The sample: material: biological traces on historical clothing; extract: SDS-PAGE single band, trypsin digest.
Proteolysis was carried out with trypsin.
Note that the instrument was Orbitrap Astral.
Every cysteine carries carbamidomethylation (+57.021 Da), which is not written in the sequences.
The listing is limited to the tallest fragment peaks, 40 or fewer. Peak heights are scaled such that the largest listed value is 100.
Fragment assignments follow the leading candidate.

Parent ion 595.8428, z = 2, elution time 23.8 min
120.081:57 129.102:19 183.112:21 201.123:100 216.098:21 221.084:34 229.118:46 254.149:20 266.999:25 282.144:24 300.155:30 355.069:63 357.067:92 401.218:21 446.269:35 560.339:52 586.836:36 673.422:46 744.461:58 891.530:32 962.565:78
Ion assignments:
| m/z | ion |
|---|---|
| 120.081 | imm. F |
| 129.102 | y1-H2O |
| 201.123 | a2 |
| 229.118 | b2 |
| 282.144 | b3-H2O |
| 300.155 | b3 |
| 446.269 | y8^2 |
| 560.339 | y5 |
| 586.836 | prec-H2O^2 |
| 673.422 | y6 |
| 744.461 | y7 |
| 891.530 | y8 |
| 962.565 | y9 |
Possible peptides:
#1 EVAFALGLKDK (firm)
Modified residues: none
Formula: C55H91N13O16
Share of listed intensity explained: 67%
Precursor neutral mass: 1189.671 Da
Residues the ladder does not order: E1-V2, G7-K11